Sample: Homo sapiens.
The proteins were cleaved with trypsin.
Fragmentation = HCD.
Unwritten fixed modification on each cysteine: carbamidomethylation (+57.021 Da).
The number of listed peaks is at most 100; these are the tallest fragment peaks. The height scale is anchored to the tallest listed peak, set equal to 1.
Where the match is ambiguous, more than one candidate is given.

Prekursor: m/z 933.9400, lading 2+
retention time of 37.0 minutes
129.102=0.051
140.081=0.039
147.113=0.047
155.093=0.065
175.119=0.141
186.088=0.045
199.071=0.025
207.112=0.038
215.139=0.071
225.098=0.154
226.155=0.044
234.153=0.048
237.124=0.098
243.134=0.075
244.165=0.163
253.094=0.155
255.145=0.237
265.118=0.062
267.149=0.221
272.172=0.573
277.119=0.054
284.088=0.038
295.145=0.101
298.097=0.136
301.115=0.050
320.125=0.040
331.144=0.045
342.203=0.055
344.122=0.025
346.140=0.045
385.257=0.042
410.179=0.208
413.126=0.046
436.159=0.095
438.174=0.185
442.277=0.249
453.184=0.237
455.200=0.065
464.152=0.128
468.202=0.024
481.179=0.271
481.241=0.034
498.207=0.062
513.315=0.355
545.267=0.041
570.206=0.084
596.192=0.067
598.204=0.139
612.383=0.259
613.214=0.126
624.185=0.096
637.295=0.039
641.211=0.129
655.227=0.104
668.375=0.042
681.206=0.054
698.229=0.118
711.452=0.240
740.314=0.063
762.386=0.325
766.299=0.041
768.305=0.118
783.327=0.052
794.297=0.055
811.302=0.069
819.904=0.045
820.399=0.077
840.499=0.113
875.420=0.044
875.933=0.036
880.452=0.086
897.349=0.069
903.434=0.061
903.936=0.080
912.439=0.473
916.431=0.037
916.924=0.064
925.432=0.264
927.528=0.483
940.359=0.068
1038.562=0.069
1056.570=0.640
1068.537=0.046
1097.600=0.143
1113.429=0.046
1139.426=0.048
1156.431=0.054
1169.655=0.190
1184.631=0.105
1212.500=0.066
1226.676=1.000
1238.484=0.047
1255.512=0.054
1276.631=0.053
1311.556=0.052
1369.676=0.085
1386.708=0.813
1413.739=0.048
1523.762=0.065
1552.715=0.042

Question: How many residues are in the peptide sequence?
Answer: 17 residues in total.

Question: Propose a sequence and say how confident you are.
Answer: (carb)-GQDHCGIESEVVAGIPR (firm)

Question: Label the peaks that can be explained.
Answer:
y1	175.119
internal IE-CO	215.139
internal DH-CO	225.098
internal IE	243.134
internal DH	253.094
y2-NH3	255.145
y2	272.172
internal HC	298.097
internal CGI	331.144
b3	344.122
y3	385.257
internal DHC	413.126
y4	442.277
a4	453.184
b4-NH3	464.152
internal HCGI	468.202
b4	481.179
y5	513.315
b10-NH3²⁺	570.206
y6	612.383
a5	613.214
b5-NH3	624.185
b5	641.211
b6-NH3	681.206
b6	698.229
y7	711.452
y14²⁺	762.386
b7-NH3	794.297
y15²⁺	819.904
y15²⁺ isotope	820.399
y8	840.499
y16-NH3²⁺	875.420
precursor-NH3²⁺	925.432
y9	927.528
b8	940.359
y10-H2O	1038.562
y10	1056.570
b10	1156.431
y11	1169.655
y12	1226.676
b11-NH3	1238.484
b11	1255.512
y13-NH3	1369.676
y13	1386.708
y14	1523.762